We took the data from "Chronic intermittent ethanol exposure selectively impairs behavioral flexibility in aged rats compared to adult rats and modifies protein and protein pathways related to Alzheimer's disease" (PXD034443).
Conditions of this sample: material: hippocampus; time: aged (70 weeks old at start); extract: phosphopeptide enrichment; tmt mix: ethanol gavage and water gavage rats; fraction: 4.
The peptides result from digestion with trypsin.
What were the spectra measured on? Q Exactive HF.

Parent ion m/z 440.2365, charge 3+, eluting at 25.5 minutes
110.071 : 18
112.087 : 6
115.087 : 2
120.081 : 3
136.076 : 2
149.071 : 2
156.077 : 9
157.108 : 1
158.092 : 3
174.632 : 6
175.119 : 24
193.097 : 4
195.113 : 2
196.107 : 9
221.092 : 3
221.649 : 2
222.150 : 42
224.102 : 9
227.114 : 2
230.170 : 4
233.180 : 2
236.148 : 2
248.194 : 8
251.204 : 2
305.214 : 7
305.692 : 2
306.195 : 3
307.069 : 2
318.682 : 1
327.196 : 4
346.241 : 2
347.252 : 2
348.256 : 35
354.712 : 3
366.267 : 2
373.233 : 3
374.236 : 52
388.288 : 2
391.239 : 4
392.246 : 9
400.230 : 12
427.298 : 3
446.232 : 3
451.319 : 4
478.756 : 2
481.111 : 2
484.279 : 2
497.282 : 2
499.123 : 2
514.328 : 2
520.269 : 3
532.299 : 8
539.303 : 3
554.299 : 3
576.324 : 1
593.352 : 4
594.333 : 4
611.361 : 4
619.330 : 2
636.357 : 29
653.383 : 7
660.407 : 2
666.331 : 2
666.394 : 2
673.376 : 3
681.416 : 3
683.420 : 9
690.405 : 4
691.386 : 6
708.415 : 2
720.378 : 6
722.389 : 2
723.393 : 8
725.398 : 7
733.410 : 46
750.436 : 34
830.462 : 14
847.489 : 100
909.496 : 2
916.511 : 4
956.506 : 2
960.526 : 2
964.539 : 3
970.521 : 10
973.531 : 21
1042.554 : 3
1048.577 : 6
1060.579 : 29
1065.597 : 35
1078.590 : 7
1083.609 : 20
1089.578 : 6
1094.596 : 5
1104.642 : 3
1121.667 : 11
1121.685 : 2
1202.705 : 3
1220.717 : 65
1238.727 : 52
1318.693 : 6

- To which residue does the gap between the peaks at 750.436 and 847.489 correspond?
  Delta = 97.053; match: proline (P) (residue mass 97.053).

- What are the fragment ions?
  [(175.119, "y1"), (400.230, "y3"), (653.383, "y5"), (327.196, "y5++"), (750.436, "y6"), (847.489, "y7"), (157.108, "y1-H2O"), (158.092, "y1-NH3"), (539.303, "y4-NH3"), (636.357, "y5-NH3"), (318.682, "y5-NH3++"), (733.410, "y6-NH3"), (830.462, "y7-NH3"), (1318.693, "p"), (576.324, "PPRPQ internal"), (673.376, "PPPRPQ internal"), (112.087, "immonium R-NH3"), (305.214, "whole tag")]

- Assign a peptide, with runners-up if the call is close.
  (tmtpro)-S(ph)PPPRPQR (near certain, 99%)

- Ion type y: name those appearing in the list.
  y1, y3, y5, y6 and y7.

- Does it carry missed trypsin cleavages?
  No, none.

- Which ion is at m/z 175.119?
  The ion at m/z 175.119 is y1, corresponding to the last residue (R), charge 1+.

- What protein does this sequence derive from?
  Leucine-rich repeat and fibronectin type-III domain-containing protein 4 (Lrfn4, D4ABX8), residues 575 to 582.